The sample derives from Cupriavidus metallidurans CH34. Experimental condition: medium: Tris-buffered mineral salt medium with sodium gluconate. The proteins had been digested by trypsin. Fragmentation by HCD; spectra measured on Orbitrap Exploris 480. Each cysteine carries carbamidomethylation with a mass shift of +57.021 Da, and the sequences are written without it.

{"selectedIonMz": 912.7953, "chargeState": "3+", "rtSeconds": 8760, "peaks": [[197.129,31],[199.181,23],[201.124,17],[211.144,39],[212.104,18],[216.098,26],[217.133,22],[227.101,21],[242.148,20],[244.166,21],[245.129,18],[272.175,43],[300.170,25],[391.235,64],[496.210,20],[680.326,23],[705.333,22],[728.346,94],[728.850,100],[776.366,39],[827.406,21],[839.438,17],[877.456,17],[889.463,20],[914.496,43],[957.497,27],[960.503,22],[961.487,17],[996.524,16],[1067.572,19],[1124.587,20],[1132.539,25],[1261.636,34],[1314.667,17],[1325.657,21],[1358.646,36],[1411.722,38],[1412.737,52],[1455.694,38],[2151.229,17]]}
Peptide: IALDSPELLDLTPPEGDALAAMQAER (prob. 90%)
Modified residues: none
Calculated mass: 2735.3688 Da
Bonds covered: 9 of 25
From protein: Tetratricopeptide repeat protein (Rmet_3487, Q1LHL7)
Protein positions: 185-210
Observed mass: 2735.364 Da
Labelled peaks: y14++ iso1 728.85, y14++ 728.35, y7 776.37, y14 1455.69, y13 1358.65, y11 1132.54, y9 960.50, y6 705.33, y8 889.46, b10 1067.57, b8 839.44